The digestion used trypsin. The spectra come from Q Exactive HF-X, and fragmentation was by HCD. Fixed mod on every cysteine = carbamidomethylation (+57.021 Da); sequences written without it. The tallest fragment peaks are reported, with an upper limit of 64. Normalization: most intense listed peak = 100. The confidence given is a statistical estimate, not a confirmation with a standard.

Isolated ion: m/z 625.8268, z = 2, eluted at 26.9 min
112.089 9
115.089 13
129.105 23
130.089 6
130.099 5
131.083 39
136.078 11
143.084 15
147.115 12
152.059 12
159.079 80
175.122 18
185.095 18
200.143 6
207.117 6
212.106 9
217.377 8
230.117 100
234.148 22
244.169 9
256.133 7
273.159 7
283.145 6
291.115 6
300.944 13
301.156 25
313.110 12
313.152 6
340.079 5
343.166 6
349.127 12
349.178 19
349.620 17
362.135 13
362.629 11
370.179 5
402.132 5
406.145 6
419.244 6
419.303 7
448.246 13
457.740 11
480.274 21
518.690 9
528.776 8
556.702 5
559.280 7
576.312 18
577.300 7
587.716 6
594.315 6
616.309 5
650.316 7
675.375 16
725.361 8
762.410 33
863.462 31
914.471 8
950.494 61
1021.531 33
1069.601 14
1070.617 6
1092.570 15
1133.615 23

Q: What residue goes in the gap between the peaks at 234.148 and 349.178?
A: The interval measures 115.030 and matches aspartate (D), residue mass 115.027.

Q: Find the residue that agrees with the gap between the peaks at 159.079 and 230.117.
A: The distance between the peaks is 71.038, which fits the residue mass of alanine (A), 71.037.

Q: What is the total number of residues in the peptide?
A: Length: 13 residues.

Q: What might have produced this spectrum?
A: SAAASTSVQVDSK - 0.99

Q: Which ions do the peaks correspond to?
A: {"b3": 230.12, "b2": 159.08, "y9": 950.49, "a2": 131.08, "y10": 1021.53, "y7": 762.41, "y8": 863.46, "b4": 301.16, "y1-H2O": 129.11, "y2": 234.15, "y3": 349.18, "y5": 576.31, "y6": 675.38, "y11": 1092.57, "internal AA": 143.08, "y4": 448.25, "internal AA-CO": 115.09, "y1": 147.12, "b3-H2O": 212.11, "a4": 273.16, "y5-NH3": 559.28, "internal QVD": 343.17, "b4-H2O": 283.15, "y1-NH3": 130.09, "b5-H2O": 370.18}

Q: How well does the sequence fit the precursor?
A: A theoretical m/z of 625.8148 puts the error at +19.2 ppm.

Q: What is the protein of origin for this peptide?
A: Peptidoglycan glycosyltransferase (CKN69_10375, A0A7Z8CZ41, Carnobacterium divergens), residues 773 to 785.